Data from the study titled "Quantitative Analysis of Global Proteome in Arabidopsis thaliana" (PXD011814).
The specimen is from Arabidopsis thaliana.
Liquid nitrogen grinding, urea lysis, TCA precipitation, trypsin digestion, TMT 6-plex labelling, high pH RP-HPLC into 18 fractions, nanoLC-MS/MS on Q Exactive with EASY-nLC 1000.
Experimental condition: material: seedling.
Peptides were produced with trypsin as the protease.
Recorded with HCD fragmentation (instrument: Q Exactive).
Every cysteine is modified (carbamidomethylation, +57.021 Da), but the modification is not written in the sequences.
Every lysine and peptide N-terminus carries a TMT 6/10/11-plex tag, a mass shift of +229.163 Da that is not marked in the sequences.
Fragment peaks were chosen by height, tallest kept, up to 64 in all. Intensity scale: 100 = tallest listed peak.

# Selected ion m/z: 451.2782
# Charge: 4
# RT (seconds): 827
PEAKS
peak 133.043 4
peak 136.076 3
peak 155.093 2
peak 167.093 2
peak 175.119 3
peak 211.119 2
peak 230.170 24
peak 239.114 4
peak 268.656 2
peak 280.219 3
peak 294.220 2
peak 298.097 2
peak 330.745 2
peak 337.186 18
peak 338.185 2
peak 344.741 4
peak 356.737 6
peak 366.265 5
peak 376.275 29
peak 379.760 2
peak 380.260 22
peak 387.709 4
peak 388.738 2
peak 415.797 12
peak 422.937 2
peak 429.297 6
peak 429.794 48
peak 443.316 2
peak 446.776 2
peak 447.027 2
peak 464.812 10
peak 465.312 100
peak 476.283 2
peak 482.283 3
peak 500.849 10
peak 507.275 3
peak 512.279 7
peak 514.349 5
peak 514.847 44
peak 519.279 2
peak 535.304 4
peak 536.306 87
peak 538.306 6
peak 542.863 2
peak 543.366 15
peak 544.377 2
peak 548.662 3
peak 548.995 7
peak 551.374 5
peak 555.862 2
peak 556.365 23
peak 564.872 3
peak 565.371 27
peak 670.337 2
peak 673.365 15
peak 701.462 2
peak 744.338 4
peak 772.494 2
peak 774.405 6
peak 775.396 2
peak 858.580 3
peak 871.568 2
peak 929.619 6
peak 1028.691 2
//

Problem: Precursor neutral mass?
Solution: It is 1801.084 Da, since (m/z − 1.00728) × 4 gives that value.

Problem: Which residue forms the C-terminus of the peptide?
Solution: That is lysine (K).

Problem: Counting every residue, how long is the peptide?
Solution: 10 amino acid residues.

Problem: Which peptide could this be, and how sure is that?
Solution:
1. KTAVAVTHCK 99%

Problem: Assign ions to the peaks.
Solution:
133.043  Imm-C(cam)
211.119  TH-CO internal
230.170  whole tag
239.114  TH internal
268.656  y2^2
294.220  b1^2
298.097  HC internal
337.186  y3^2
338.185  VTH internal
344.741  b2^2
376.275  y1
380.260  b3^2
387.709  y4^2
422.937  b8^3
429.794  b4^2
446.776  p-H2O^4
447.027  p-H2O^4 13C
465.312  b5^2
476.283  b9^3
514.847  b6^2
519.279  y2-NH3
536.306  y2
556.365  b7-H2O^2
565.371  b7^2
673.365  y3
774.405  y4
858.580  b4
929.619  b5
1028.691  b6

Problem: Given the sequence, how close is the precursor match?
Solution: From the calculated m/z, 451.2786, an error of -0.9 ppm follows.

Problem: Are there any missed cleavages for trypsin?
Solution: Count: 1. Location: after K1.